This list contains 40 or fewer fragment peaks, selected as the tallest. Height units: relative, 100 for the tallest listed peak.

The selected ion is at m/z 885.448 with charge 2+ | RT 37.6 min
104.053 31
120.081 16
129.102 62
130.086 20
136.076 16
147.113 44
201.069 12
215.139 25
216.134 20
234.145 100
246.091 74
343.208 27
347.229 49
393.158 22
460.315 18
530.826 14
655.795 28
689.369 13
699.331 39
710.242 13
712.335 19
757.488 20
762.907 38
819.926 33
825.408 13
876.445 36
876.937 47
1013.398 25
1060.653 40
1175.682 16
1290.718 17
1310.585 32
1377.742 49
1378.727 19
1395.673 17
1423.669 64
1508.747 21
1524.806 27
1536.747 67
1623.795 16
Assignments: M immonium at 104.053; F immonium at 120.081; y1-H2O at 129.102; y1-NH3 at 130.086; y1 at 147.113; y2-H2O at 216.134; y2 at 234.145; b2 at 246.091; y3 at 347.229; b3 at 393.158; y4 at 460.315; y9²⁺ at 530.826; b11²⁺ at 655.795; y12²⁺ at 689.369; b6 at 710.242; b12²⁺ at 712.335; y7 at 757.488; y13²⁺ at 762.907; y14²⁺ at 819.926; precursor-H2O²⁺ at 876.445; precursor-NH3²⁺ at 876.937; b8 at 1013.398; y9 at 1060.653; y10 at 1175.682; y11 at 1290.718; b11 at 1310.585; y12 at 1377.742; a12 at 1395.673; b12 at 1423.669; y13 at 1524.806; b13 at 1536.747; b14 at 1623.795
Putative IDs:
  MNFSDDFRPSLLLSK (almost certain)
Formula: C79H124N20O24S
Theoretical neutral mass: 1768.8818 Da
Matched intensity: 86%
Bonds covered: 11 of 14
Taxon: Cellulophaga lytica
Observed mass: 1768.881 Da

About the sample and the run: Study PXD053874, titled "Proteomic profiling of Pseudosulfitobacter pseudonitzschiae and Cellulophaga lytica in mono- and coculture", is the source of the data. Organisms in this study: Cellulophaga lytica and Pseudosulfitobacter pseudonitzschiae. Conditions of this sample: material: cells from agar colonies; medium: RMAR agar (1.2% agar). The peptides come from proteins digested with trypsin. Instrument and fragmentation method: Orbitrap Exploris 480, HCD.